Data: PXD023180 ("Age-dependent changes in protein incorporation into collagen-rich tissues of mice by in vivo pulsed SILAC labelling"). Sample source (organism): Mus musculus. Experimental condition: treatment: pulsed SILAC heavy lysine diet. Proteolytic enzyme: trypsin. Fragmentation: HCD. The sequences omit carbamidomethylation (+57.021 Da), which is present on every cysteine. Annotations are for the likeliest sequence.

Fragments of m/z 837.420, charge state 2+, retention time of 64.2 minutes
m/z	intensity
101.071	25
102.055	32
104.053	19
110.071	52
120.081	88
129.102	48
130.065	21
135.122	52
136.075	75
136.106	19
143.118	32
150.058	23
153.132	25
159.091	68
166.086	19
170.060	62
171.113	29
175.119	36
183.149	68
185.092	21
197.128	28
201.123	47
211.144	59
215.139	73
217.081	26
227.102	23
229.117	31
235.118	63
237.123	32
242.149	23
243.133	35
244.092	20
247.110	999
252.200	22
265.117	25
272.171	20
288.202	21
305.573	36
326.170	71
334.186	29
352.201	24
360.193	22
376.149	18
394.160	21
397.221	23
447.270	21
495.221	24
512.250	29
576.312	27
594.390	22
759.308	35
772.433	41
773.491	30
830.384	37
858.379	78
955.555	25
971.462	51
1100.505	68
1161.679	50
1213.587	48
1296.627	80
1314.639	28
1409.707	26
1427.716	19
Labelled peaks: imm E 102.055; imm M 104.053; imm H 110.071; imm Y 136.075; y1 150.058; internal LP-CO 183.149; internal IT-H2O 197.128; internal LP 211.144; internal IT 215.139; internal PH 235.118; a2 237.123; internal IE 243.133; y2 247.110; b2 265.117; internal PHV 334.186; y3 360.193; b3-H2O 376.149; b3 394.160; internal PHVI 447.270; internal PHVIE 576.312; b6 759.308; a7 830.384; b7 858.379; b8 971.462; b9 1100.505; b10 1213.587; b11-H2O 1296.627; b11 1314.639; y12 1409.707; b12 1427.716
Peptide call: YTEMPHVIEITLPM
Estimated probability: 99%
Modified residues: none; Theoretical neutral mass: 1672.8205 Da; Intensity explained: 66%; Bonds covered: 10 of 13; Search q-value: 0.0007; Protein's organism: Mus musculus; Observed mass: 1672.825 Da; Residues the ladder does not order: Y1-T2, M4-H6